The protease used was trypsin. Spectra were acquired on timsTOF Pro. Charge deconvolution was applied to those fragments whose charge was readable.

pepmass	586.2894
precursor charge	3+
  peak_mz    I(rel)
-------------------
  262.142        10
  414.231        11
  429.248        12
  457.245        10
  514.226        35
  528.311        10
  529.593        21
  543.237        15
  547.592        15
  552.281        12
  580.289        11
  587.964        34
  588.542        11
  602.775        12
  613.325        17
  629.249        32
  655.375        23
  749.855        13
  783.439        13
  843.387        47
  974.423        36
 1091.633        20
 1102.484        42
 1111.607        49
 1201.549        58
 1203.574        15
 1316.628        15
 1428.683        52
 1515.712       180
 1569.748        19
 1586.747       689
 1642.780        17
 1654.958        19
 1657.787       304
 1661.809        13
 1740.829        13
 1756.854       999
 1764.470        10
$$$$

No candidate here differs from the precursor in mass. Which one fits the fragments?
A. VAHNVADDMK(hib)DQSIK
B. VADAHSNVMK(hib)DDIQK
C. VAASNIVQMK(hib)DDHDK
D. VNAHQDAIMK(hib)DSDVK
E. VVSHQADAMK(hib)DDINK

The answer is C.

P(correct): 90%
Assignments: y2 262.142, y4 514.226, y8-NH3++ 543.237, precursor-H2O+++ 580.289, b11-H2O++ 613.325, y5 629.249, b7 655.375, y12-NH3++ 749.855, b8 783.439, y6 843.387, y7 974.423, y8 1102.484, y9 1201.549, y11 1428.683, y12 1515.712, y13 1586.747, y14 1657.787, precursor 1756.854